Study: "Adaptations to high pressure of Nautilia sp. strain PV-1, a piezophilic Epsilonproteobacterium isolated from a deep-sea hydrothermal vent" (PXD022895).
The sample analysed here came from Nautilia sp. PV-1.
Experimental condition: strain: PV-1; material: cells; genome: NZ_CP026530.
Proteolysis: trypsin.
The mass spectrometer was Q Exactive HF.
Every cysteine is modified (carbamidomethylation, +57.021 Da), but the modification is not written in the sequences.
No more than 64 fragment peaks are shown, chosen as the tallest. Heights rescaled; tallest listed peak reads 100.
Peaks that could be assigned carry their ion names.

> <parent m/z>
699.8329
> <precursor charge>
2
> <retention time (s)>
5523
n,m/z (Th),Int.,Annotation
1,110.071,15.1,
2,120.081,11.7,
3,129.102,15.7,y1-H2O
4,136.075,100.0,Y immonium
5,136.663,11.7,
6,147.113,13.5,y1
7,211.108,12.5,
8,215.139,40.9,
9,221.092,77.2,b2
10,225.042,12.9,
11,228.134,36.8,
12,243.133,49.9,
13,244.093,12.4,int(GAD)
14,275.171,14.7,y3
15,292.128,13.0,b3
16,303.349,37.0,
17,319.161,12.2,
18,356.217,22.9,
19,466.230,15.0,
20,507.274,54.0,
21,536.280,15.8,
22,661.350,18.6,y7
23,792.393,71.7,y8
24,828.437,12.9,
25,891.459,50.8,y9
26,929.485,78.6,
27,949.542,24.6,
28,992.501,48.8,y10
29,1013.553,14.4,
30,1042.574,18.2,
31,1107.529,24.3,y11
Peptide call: YGADTVMDLSAGAK
Confidence: very high
Elemental formula: C59H95N15O22S | Monoisotopic mass: 1397.6497 Da | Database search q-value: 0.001 | Measured neutral mass: 1397.651 Da | Order not fixed by the main ion series: Y1-G2, D8-A11, G12-A13